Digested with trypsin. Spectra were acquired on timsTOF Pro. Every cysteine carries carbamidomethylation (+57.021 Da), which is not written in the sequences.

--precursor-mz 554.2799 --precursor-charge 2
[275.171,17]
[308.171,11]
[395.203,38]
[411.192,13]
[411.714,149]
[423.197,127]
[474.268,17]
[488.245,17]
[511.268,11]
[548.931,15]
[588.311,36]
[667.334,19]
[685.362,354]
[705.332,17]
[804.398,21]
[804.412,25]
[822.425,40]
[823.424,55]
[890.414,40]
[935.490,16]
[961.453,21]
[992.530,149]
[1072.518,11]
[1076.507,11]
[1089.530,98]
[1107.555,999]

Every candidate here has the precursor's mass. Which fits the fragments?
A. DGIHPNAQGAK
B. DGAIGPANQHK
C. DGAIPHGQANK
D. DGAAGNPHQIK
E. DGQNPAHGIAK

DGIHPNAQGAK, choice A. Matched b and y ions: 11 for A, 3 for B, 3 for C, 3 for D and 4 for E.

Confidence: 0.99
Annotation:
y3: 275.171
int. GIH: 308.171
a4: 395.203
y8(2+): 411.714
b4: 423.197
y5: 474.268
y6: 588.311
y7: 685.362
b7: 705.332
y8: 822.425
b9: 890.414
b10: 961.453
y10: 992.530
precursor: 1107.555